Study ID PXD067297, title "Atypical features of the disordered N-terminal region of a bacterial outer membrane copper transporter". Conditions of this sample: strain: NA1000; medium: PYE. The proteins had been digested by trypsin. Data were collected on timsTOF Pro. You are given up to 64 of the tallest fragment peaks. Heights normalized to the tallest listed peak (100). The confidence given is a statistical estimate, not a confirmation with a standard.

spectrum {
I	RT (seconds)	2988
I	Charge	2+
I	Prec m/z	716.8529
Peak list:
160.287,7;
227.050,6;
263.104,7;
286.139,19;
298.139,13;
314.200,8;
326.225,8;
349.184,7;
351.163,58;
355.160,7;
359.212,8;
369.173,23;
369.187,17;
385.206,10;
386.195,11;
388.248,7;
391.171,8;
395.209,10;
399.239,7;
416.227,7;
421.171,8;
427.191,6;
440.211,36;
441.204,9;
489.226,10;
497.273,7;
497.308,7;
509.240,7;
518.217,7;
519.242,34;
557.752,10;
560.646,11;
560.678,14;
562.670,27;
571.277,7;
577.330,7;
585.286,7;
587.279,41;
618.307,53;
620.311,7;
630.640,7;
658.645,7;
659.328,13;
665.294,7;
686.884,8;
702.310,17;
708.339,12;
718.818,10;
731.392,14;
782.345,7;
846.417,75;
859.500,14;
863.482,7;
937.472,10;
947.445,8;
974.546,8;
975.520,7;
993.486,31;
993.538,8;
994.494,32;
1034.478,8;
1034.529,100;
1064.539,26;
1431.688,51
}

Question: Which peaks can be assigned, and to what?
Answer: 263.104 internal FD, 298.139 b3, 351.163 b4-18, 369.173 b4, 385.206 internal DIVG, 440.211 b5, 519.242 y5, 587.279 b6, 618.307 y6, 702.310 b7, 708.339 precursor-17^2, 731.392 y7, 846.417 y8, 993.486 y9, 994.494 y9 13C, 1064.539 y10

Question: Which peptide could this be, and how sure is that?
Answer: {"[Gln->pyro-Glu]-QVSAAFDIVGDAEK": 0.99}

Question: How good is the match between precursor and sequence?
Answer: The m/z should be 716.8514 in theory, so the error is +2.1 ppm.

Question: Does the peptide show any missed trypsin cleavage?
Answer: No site was missed.